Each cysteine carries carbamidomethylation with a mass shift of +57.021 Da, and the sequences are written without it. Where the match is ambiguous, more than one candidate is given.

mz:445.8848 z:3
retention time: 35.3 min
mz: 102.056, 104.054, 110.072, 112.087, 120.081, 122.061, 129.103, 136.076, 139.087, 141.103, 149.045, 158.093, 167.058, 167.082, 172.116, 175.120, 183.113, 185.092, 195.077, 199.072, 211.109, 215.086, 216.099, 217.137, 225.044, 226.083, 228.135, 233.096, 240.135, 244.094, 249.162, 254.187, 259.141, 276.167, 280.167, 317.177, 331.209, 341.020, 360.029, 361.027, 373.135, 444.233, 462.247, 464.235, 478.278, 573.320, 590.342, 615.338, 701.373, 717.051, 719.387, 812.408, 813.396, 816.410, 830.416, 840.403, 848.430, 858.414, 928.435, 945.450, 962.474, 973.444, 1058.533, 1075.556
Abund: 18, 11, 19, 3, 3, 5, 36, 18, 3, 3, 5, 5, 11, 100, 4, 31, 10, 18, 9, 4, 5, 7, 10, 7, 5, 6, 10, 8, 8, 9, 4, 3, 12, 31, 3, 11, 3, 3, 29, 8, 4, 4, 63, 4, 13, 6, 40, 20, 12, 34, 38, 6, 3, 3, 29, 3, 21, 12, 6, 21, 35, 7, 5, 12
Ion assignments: y1+ (175.120), y2+ (276.167), y3+ (462.247), y4+ (590.342), y5+ (719.387), y6+ (848.430), y7+ (962.474), y8+ (1075.556), y1-NH3+ (158.093), y2-NH3+ (259.141), y3-H2O+ (444.233), y4-NH3+ (573.320), y5-H2O+ (701.373), y6-H2O+ (830.416), y7-NH3+ (945.450), y8-NH3+ (1058.533), a1+ (102.056), a2+ (233.096), NE-CO internal (216.099), NE-H2O internal (226.083), LN internal (228.135), NE internal (244.094), NEE internal (373.135), M immonium (104.054), R-NH3 immonium (112.087)
Top candidate: EMLNEEKWTR (very strong)
Modified residues: none; Chemical formula: C57H90N16O19S; Calculated mass: 1334.6289 Da; Precursor mass error: +2.8 ppm; Explained intensity: 49%; Measured neutral mass: 1334.633 Da; Residues the ladder does not order: E1-M2

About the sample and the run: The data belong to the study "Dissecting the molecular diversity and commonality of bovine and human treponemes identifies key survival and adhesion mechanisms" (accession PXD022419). Recorded for this sample: material: cell pellet. enzyme=trypsin. The measurements were made on Q Exactive.